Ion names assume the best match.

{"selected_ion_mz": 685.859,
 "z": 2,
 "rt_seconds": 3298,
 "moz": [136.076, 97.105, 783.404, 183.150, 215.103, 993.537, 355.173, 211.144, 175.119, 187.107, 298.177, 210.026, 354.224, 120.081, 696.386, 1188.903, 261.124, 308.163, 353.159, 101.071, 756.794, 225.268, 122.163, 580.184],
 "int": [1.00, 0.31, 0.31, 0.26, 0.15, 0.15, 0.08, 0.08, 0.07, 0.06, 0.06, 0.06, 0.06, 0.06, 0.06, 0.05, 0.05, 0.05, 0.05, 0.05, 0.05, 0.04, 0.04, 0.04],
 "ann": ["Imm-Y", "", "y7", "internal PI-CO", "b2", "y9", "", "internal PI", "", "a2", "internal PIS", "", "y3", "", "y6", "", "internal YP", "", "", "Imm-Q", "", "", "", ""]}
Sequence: VDYPISLNDAQK[+8.0142]
ID confidence: probable
Mods: a heavy SILAC label on K12
Explained intensity: 72%
Cleavages seen: 5 of 11
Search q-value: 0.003
Measured neutral mass: 1369.703 Da

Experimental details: enzyme=trypsin. MS2 spectra: HCD, acquired on Q Exactive Plus.